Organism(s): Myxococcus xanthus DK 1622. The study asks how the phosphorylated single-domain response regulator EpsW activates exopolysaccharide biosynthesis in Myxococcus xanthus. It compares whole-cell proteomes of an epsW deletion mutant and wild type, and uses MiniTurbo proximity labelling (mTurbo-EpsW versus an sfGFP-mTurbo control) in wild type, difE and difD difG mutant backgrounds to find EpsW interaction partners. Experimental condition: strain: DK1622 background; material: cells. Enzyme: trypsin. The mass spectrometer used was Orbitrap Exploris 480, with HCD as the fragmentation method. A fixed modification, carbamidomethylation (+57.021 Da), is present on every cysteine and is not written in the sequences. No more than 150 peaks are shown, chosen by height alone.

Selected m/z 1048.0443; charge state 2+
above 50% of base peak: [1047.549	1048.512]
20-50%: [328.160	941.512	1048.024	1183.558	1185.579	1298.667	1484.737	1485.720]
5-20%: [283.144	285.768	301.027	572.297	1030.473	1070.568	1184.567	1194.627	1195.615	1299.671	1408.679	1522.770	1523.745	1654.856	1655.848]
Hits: {"VNNIGLWLDEPEELLGQR": 0.90}
Modified residues: none
Molecular formula: C93H147N25O30
Precursor error: -0.2 ppm
Intensity explained: 34%
Cleavages seen: 7 of 17
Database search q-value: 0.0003
Protein match: Oxidoreductase, FAD-dependent (MXAN_2811, Q1D8J5)
Residues: 5-22
Species: Myxococcus xanthus
Order not fixed by the main ion series: V1-N3, G5-L6, P11-R18
Annotated peaks: 328.16 b3; 941.51 y8; 1070.57 y9; 1185.58 y10; 1298.67 y11; 1299.67 y11 M+1; 1484.74 y12; 1654.86 y14; 1655.85 y14 M+1